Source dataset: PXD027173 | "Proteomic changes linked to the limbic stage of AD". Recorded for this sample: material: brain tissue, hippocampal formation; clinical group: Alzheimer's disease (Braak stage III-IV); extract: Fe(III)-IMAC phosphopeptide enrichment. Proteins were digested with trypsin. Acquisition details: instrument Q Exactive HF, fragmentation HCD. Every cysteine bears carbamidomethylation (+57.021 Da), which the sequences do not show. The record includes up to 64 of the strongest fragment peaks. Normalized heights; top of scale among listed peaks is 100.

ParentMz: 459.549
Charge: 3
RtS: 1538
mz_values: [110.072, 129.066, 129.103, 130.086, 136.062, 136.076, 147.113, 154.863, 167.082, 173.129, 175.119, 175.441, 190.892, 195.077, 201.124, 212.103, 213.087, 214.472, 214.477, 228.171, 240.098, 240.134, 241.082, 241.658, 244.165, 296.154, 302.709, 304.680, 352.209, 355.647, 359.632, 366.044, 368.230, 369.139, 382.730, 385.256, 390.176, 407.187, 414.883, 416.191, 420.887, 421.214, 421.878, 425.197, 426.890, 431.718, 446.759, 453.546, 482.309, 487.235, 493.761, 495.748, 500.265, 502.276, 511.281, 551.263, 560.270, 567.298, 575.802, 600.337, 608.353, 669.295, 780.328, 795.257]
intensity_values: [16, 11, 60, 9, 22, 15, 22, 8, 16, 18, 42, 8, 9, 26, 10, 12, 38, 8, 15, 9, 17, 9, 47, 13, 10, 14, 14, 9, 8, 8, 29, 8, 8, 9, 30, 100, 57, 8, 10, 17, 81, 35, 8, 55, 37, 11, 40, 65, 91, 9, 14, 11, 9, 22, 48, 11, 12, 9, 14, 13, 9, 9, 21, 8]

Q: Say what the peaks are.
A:
m/z 175.119: y1
m/z 240.098: b2-H2O
m/z 241.082: b2-NH3
m/z 241.658: y4++
m/z 304.680: y6-H3PO4++
m/z 368.230: y3-NH3
m/z 369.139: b3-H2O
m/z 382.730: y7-H3PO4++
m/z 385.256: y3
m/z 426.890: parent-H3PO4+++
m/z 431.718: y7++
m/z 446.759: y8-H3PO4++
m/z 453.546: parent-H2O+++
m/z 482.309: y4
m/z 487.235: y8-NH3++
m/z 495.748: y8++
m/z 511.281: y9-H3PO4++
m/z 551.263: y9-H2O++
m/z 560.270: y9++
m/z 575.802: y10-H3PO4++
m/z 608.353: y6-H3PO4

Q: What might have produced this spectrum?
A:
* QEEQRGS[Phospho]PPLR - confident, 99%

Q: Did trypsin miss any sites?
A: 1 missed, following R5.

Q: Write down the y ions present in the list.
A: y1, y3, y4, y7, y8 and y9.

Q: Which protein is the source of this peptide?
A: Ganglioside-induced differentiation-associated protein 1 (GDAP1, Q8TB36), residues 5 to 15.

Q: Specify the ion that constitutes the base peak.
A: Ion y3 is the peak at m/z 385.256: the last 3 residues (PLR), charge 1+.